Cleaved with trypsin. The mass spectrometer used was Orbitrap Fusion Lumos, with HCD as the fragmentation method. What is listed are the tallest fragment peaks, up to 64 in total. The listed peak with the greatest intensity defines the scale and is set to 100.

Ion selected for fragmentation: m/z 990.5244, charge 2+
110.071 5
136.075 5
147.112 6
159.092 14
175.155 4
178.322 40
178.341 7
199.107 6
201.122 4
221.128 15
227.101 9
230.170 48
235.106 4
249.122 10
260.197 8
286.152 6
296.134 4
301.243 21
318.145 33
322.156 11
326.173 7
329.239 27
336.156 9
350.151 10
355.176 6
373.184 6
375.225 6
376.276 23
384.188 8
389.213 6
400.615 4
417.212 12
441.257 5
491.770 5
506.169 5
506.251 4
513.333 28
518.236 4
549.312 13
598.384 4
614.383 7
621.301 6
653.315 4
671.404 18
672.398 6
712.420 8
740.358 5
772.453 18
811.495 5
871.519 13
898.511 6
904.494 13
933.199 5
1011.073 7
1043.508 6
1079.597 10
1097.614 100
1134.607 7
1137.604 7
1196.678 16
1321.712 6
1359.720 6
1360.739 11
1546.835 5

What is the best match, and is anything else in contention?
TFSVWYVPEVTGTHK(+229.16), probability 99%

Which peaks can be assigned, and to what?
110.071 Imm-H; 136.075 Imm-Y; 159.092 Imm-W; 199.107 internal PE-28; 201.122 internal VT; 221.128 a_2; 227.101 internal PE; 230.170 whole tag; 235.106 internal FS; 249.122 b_2; 286.152 internal VW; 296.134 internal GTH; 318.145 b_3-18; 322.156 internal WY-28; 326.173 internal VPE; 336.156 b_3; 350.151 internal WY; 355.176 internal SVW-18; 373.184 internal SVW; 376.276 y_1; 417.212 b_4-18; 513.333 y_2; 549.312 y_8^2+; 614.383 y_3; 621.301 b_5; 671.404 y_4; 772.453 y_5; 871.519 y_6; 1079.597 y_8-18; 1097.614 y_8; 1196.678 y_9

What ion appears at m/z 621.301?
At m/z 621.301 the ion is b_5, which denotes the first 5 residues (TFSVW), charge 1+.

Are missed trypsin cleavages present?
Missed sites: 0.